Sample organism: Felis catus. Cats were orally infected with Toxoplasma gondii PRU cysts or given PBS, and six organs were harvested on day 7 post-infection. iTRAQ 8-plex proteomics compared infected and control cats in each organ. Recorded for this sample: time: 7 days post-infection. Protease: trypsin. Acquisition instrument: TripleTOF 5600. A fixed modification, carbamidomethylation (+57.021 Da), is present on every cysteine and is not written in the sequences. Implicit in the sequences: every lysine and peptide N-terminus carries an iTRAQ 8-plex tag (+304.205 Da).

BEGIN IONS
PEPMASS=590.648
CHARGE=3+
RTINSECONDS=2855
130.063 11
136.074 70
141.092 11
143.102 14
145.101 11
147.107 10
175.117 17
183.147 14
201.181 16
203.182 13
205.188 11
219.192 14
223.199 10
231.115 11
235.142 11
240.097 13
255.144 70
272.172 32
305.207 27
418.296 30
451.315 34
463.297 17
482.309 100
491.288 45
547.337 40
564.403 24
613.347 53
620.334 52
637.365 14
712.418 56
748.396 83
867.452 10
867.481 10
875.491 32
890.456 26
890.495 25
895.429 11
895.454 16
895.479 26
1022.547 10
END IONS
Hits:
1. WEQFYVMPLPR - firm, 99%
Modifications: only the fixed ones | Molecular formula: C78[13C]7H124N19[15N]O19S | Calculated mass: 1768.9278 Da | Share of listed intensity explained: 60% | From protein: Titin (TTN, A0ABI8A553) | Protein positions: 34175-34185 | Taxon: Felis catus | Residues the ladder does not order: P8-L9
What each peak is: {"y1": 175.117, "y2": 272.172, "y4": 482.309, "y5": 613.347, "y6": 712.418, "y7": 875.491, "y8": 1022.547, "b1": 491.288, "b2": 620.334, "b3": 748.396, "b4": 895.454, "y2-NH3": 255.144, "a1": 463.297, "internal-VM": 231.115, "Imm-Y": 136.074}